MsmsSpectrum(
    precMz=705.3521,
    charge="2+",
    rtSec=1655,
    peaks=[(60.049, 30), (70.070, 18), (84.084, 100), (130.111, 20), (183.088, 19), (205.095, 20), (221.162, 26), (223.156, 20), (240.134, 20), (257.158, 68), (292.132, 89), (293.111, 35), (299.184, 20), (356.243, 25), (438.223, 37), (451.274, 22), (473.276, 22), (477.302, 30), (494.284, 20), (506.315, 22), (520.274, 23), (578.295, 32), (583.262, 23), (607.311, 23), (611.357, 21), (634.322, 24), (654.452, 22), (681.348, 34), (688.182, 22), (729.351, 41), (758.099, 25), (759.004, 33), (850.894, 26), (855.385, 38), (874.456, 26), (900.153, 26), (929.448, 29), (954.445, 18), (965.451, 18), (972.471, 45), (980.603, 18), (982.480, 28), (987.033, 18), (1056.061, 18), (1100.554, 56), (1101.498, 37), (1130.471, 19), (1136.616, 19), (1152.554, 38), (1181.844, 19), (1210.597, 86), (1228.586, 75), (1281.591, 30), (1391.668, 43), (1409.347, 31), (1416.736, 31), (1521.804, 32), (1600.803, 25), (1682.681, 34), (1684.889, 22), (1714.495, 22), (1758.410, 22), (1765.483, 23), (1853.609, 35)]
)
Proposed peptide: KEDENLGSVKQY
P(correct): 90%
PTMs: none; Calculated monoisotopic mass: 1408.6834 Da; Mass error: +4.4 ppm; Matched intensity: 24%; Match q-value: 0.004; Measured neutral mass: 1408.690 Da; Residues the ladder does not order: D3-L6, G7-V9, Q11-Y12
Peak labels: 1210.60 [b11-H2O+], 1100.55 [b10+], 972.47 [b9+], 729.35 [b6+], 1152.55 [y10+], 855.39 [b8-H2O+], 293.11 [y2-NH3+], 681.35 [y6+], 1281.59 [y11+], 607.31 [y5-NH3+], 520.27 [y4-NH3+], 240.13 [b2-H2O+], 954.45 [b9-H2O+]

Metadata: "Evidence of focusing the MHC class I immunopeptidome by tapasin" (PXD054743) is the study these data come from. Sampled organism(s): Homo sapiens. The study asks whether the peptide-editing chaperone tapasin focuses the MHC class I peptide repertoire toward high-affinity ligands. MHC class I peptides were eluted from 721.220 cells engineered to express tapasin and one of three closely related allomorphs: HLA-B*44:02 (tapasin dependent), HLA-B*44:05 (tapasin independent) or HLA-B*44:05 W147A (tapasin dependent). The peptides of each line were fractionated into pools and analysed by mass spectrometry. Non-denaturing cell lysis, MHC class I immunoaffinity purification with pan-HLA class I antibody W6/32, acid elution of peptides, fractionation into 9 peptide pools per line; DDA on a SCIEX TripleTOF 5600+. Sample details: strain: LCL 721.220; material: B-lymphoblast cell line; genotype: HLA-B*44:02 with tapasin; extract: MHC class I immunoaffinity purified peptides, acid eluted; fraction: 8. Which protease was used? None; the peptides were measured undigested. Spectra were acquired on TripleTOF 5600.